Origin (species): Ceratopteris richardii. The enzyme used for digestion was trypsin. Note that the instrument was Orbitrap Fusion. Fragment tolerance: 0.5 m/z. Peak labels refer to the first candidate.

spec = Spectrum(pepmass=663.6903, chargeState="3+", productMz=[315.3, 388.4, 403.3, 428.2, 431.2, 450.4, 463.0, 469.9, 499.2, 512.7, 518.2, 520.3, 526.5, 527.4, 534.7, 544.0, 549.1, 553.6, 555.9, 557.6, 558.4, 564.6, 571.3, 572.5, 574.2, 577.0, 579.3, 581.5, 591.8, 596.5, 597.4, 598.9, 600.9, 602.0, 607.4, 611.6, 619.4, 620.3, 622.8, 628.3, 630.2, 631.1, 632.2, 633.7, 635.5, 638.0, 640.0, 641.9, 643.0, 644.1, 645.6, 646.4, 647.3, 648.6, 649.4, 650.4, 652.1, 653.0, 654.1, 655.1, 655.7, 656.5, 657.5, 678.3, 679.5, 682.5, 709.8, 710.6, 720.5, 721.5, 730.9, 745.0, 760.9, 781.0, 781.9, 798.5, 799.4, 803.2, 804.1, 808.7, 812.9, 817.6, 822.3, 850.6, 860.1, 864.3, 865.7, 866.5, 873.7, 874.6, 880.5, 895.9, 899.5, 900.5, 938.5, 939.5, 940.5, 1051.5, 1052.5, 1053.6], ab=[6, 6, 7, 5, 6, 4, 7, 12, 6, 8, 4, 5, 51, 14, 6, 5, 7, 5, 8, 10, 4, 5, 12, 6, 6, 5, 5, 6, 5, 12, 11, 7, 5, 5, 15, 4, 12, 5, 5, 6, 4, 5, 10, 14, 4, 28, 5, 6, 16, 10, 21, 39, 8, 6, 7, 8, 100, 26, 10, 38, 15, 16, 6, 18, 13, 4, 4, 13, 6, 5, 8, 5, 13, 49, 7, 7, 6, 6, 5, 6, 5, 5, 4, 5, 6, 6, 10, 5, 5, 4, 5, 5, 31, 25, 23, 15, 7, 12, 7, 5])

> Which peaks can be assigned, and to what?
b8(2+) 469.9, y10(2+) 526.5, y5 571.3, y5 13C 572.5, b11(2+) 596.5, y12(2+) 656.5, b6 678.3, y7 798.5, b8 938.5, b8 13C 939.5, y10 1051.5, y10 13C 1052.5

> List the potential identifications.
DRPVPIPYPGVQVTNISH
Probability: 99%

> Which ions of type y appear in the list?
y5, y7, y10 and y12.

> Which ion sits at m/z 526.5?
m/z 526.5: y10(2+), the last 10 residues (PGVQVTNISH), charge 2+.

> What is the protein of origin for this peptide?
NAD-dependent epimerase/dehydratase domain-containing protein (KP509_26G018800, A0A8T2RKH5), residues 271 to 288.

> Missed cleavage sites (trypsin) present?
The peptide contains none.